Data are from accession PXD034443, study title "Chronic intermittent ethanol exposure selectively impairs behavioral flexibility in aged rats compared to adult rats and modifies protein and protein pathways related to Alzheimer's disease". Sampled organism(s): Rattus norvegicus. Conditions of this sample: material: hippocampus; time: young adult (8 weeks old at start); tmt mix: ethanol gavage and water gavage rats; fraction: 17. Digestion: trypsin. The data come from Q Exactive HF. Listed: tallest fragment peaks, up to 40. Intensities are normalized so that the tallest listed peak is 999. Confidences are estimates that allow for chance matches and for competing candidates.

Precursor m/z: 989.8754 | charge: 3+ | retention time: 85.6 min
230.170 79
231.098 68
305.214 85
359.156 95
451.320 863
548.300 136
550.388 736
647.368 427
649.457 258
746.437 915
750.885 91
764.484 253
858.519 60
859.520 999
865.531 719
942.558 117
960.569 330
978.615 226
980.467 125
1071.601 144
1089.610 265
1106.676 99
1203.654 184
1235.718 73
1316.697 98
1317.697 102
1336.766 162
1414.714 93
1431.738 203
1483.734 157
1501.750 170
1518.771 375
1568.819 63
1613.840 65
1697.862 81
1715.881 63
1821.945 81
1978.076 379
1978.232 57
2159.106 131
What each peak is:
231.098 → int TE
305.214 → cleaved tag
359.156 → int TEQ
451.320 → y_1
548.300 → b_2
550.388 → y_2
647.368 → b_3
649.457 → y_3
746.437 → b_4
764.484 → y_4
859.520 → b_5
865.531 → y_5
942.558 → b_6-H2O
960.569 → b_6
978.615 → y_6
1071.601 → b_7-H2O
1089.610 → b_7
1106.676 → y_7
1203.654 → b_8
1235.718 → y_8
1317.697 → b_9
1336.766 → y_9
1414.714 → b_10-NH3
1431.738 → b_10
1501.750 → b_11-NH3
1518.771 → b_11
1613.840 → b_12-H2O
1715.881 → b_13-NH3
Candidates, best first:
  [TMTpro]-NEVVITENNNSITEQITDVVK[TMTpro] (0.99)
Chemical formula: C115[13C]14H217N29[15N]4O45 | Monoisotopic mass: 2966.6057 Da | Error: -0.5 ppm | Bonds covered: 19 of 20 | Precursor neutral mass: 2966.604 Da